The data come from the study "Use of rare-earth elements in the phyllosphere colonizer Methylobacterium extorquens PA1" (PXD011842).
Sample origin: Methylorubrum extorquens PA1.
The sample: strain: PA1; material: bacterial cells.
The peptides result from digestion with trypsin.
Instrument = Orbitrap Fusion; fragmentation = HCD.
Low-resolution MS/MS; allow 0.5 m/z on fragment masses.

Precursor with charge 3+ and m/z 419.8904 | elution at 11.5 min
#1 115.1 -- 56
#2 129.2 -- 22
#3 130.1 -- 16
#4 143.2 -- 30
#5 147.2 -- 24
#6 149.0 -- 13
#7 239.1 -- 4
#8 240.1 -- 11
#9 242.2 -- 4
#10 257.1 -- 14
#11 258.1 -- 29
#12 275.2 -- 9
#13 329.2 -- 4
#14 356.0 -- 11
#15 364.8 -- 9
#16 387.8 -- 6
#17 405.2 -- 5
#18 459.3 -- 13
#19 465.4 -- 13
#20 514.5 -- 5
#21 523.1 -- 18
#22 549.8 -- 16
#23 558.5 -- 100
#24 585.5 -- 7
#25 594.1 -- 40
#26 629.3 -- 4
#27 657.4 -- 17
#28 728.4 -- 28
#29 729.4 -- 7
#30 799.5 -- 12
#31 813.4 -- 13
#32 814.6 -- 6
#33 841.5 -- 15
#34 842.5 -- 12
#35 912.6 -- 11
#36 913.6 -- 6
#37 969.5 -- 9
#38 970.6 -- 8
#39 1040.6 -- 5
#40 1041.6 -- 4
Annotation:
mz,ion
115.1,a(2)
129.2,y(1)-H2O
143.2,b(2)
147.2,y(1)
258.1,y(2)-NH3
275.2,y(2)
329.2,b(4)
459.3,y(4)
465.4,y(8) 2+
523.1,y(9) 2+
558.5,y(10) 2+
594.1,y(11) 2+
799.5,b(8)
Candidate: AAADRANEALQK
Certainty: 0.99
Calculated mass: 1256.6473 Da | Matched intensity: 58% | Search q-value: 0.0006 | Measured neutral mass: 1256.649 Da | Order not fixed by the main ion series: R5-E8, A9-L10